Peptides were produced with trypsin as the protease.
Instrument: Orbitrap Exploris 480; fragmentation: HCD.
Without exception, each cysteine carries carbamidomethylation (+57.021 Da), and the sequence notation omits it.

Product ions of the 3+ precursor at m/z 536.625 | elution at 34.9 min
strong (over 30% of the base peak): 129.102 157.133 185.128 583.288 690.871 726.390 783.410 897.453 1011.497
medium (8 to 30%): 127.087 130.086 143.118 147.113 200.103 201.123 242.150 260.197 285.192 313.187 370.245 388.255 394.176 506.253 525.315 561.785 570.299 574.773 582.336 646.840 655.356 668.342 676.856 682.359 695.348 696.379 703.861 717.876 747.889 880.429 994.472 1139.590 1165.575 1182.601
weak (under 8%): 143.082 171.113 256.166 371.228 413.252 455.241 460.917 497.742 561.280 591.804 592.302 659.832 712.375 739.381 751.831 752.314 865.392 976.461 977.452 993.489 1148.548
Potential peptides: {"IAAGIK[+43.0058]NNSNGHQLK": "90%"}
Mods: carbamylation on K6; Calculated monoisotopic mass: 1606.8540 Da; Share of listed intensity explained: 72%; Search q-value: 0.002; Measured neutral mass: 1606.853 Da
Interpreted peaks: [(157.133, "a(2)"), (185.128, "b(2)"), (1011.497, "y(9)"), (129.102, "y(1)-H2O"), (783.410, "y(7)"), (583.288, "y(10)-NH3++"), (897.453, "y(8)"), (147.113, "y(1)"), (143.118, "int. GI-CO"), (994.472, "y(9)-NH3"), (696.379, "y(6)"), (285.192, "a(4)"), (582.336, "y(5)"), (1165.575, "y(10)-NH3"), (313.187, "b(4)"), (703.861, "y(13)-NH3++"), (668.342, "y(12)-NH3++"), (260.197, "y(2)"), (200.103, "int. AAG"), (388.255, "y(3)"), (506.253, "y(9)++"), (242.150, "int. QL"), (130.086, "y(1)-NH3"), (370.245, "y(3)-H2O"), (880.429, "y(8)-NH3"), (1182.601, "y(10)"), (525.315, "y(4)"), (676.856, "y(12)++"), (747.889, "y(14)++"), (371.228, "y(3)-NH3"), (592.302, "y(10)++ M+1"), (739.381, "y(14)-NH3++"), (256.166, "b(3)"), (712.375, "y(13)++"), (993.489, "y(9)-H2O"), (143.082, "int. AA"), (497.742, "y(9)-NH3++"), (591.804, "y(10)++"), (171.113, "int. GI"), (413.252, "int. AGIK[+43.0058]")]